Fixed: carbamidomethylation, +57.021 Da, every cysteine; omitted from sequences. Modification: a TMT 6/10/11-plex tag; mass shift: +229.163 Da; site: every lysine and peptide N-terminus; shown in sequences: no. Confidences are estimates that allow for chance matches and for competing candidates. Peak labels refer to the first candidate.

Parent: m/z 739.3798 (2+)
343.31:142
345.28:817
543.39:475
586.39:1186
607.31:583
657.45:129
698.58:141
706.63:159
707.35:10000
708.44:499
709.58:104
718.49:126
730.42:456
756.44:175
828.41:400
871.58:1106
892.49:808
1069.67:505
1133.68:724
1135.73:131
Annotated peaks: {"y3": 345.28, "y5": 607.31, "y8": 892.49, "b1": 343.31, "b3": 586.39, "b4": 657.45, "b5": 756.44, "b6": 871.58, "b8": 1133.68, "precursor-18^2": 730.42}
Suggested sequence: LQDAVDM[Oxidation]DGLR
Conf.: near certain, 99%
PTMs: oxidation on M7
Chemical formula: C58[13C]4H105N16[15N]O22S
Theoretical neutral mass: 1476.7445 Da
Precursor error: +0.3 ppm
Intensity explained: 33%
From protein: V-type proton ATPase subunit (PAPYR_3653, A0ABQ8UM46)
Taxon: Paratrimastix pyriformis
Precursor neutral mass: 1476.745 Da
Order not shown by the fragments: Q2-D3, M7-D8, G9-R11

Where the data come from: Derived from Paratrimastix pyriformis. Sample details: material: cells; tmt channels: differential centrifugation subcellular fractions (LOPIT). Digested with trypsin. Peptides were fragmented with CID and the spectra were recorded on Orbitrap Fusion. Fragment masses are of low resolution, good to about 0.5 m/z.